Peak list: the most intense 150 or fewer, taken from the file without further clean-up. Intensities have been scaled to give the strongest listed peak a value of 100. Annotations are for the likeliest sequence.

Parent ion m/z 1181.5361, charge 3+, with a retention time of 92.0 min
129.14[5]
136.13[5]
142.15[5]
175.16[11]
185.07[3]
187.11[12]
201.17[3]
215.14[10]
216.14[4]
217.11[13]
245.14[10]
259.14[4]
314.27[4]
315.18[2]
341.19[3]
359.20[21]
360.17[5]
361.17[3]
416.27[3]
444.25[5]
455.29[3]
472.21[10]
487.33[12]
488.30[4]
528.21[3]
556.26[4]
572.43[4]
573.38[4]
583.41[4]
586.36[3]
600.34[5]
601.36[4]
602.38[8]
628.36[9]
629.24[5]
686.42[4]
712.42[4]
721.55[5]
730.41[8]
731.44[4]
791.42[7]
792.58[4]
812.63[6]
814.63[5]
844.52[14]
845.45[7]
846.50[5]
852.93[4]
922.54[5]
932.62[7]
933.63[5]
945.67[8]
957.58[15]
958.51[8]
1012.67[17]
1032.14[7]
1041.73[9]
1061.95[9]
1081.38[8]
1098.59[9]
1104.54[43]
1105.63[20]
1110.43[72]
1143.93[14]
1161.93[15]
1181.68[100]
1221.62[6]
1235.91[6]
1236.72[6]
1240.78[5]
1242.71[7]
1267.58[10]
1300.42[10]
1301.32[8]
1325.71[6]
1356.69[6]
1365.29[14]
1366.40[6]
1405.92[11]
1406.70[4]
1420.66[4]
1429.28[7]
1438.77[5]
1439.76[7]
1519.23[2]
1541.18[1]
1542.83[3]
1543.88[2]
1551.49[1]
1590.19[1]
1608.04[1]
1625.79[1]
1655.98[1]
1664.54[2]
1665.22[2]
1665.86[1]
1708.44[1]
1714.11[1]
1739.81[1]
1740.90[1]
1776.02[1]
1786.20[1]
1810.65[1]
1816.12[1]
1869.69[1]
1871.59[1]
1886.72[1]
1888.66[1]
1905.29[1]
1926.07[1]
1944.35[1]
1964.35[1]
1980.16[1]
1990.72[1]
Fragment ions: 175.16 (y1); 416.27 (y3); 487.33 (y4); 602.38 (y5); 730.41 (y6); 844.52 (y7); 957.58 (y8); 1104.54 (y9); 1267.58 (y10); 1439.76 (y12); 1625.79 (y14); 1041.73 (y18^2); 1235.91 (y21^2); 1300.42 (y22^2); 1365.29 (y23^2); 1429.28 (y24^2); 1542.83 (y26^2); 1665.22 (y28^2); 1110.43 (y28^3); 1143.93 (y29^3); 215.14 (b2); 573.38 (b5); 686.42 (b6); 1081.38 (b19^2); 712.42 (y6-18); 556.26 (b5-17); 187.11 (a2); 1161.93 (y20-17^2 or y20-18^2); 136.13 (Imm-Y); 488.30 (y4 isotope); 731.44 (y6 isotope); 845.45 (y7 isotope); 958.51 (y8 isotope); 1105.63 (y9 isotope)
Suggested sequence: ITPFNLQEEMEEGHFDADGN[Deamidated]YFLNQDAQIR
Confidence in the match: 0.65

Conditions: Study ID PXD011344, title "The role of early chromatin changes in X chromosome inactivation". The sample was sourced from Mus musculus. Experimental condition: strain: TX1072 female embryonic stem cell line or derived clone; material: embryonic stem cell nuclear extract; extract: anti-FLAG immunoprecipitation, on-bead digest. Enzyme: trypsin. Spectra were recorded on Orbitrap Fusion using HCD fragmentation. Fragment tolerance: 0.5 m/z.